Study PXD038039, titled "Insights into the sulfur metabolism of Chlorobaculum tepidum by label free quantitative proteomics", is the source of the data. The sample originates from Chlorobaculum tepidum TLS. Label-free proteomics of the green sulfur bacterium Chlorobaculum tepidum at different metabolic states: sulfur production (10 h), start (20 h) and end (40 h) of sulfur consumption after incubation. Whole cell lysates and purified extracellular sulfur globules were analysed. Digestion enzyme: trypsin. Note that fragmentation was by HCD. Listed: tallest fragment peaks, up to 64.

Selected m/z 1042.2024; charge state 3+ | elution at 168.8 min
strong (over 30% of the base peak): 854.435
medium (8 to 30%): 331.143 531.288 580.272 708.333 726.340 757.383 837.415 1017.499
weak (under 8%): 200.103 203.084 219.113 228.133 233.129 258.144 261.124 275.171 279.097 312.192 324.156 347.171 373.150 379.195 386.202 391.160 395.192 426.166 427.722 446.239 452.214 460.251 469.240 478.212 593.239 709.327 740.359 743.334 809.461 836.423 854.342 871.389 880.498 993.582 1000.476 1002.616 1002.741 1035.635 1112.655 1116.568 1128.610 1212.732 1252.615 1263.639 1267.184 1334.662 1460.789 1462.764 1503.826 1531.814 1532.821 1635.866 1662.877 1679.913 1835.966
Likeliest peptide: MAQFDYLINRPLTVQAFVYPPEAGQQK - 0.99
PTMs: none
Molecular formula: C144H218N36O40S
Theoretical neutral mass: 3123.5852 Da
Mass error: +0.1 ppm
Intensity explained: 76%
Backbone bonds with an ion: 16 of 26
Organism: Chlorobaculum tepidum
Precursor neutral mass: 3123.585 Da
Assignments:
- y2, 275.171
- y4, 460.251
- y5, 531.288
- y7, 757.383
- y7(2+), 379.195
- y8, 854.435
- y8(2+), 427.722
- y9, 1017.499
- y10, 1116.568
- y11, 1263.639
- y12, 1334.662
- y20(2+), 1128.610
- b2, 203.084
- b3, 331.143
- b4, 478.212
- b5, 593.239
- b10, 1252.615
- b14, 1662.877
- y2-NH3, 258.144
- y3-NH3, 386.202
- y7-NH3, 740.359
- y8-H2O, 836.423
- y8-NH3, 837.415
- y9-NH3, 1000.476
- int(AQ), 200.103
- int(AF), 219.113
- int(IN), 228.133
- int(YP-CO), 233.129
- int(YP), 261.124
- int(DY), 279.097
- int(PLT), 312.192
- int(PPE), 324.156
- int(AQF), 347.171
- int(QFD), 391.160
- int(PPEA), 395.192
- int(FDY), 426.166
- int(VQAF), 446.239
- int(PPEAG), 452.214
- int(PPEAGQ), 580.272